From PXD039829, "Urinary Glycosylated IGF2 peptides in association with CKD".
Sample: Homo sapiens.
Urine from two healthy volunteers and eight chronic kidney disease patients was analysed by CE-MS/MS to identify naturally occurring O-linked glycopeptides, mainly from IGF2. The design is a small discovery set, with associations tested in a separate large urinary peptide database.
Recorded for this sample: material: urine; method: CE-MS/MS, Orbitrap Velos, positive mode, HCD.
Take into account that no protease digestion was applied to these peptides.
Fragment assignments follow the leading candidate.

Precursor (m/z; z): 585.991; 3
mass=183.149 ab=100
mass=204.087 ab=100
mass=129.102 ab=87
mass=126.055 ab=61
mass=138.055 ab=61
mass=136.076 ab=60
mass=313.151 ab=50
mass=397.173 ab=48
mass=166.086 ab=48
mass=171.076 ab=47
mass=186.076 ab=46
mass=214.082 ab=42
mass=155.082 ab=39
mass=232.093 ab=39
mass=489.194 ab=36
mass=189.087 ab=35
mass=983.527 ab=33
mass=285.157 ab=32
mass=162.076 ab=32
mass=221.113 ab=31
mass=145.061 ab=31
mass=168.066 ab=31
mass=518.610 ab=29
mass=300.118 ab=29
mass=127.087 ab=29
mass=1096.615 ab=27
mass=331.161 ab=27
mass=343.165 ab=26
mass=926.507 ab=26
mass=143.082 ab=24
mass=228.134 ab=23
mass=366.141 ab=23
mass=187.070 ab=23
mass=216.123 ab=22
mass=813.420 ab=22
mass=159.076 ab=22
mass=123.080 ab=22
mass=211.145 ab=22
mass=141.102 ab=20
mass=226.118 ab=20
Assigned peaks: [(145.061, "b2+ +SG"), (232.093, "b3+ +S"), (331.161, "b4+ +V"), (214.082, "b3-H2O+"), (313.151, "b4-H2O+")]
Hits:
#1 SGSVIDQSRVLNLGPIT (prob. 60%)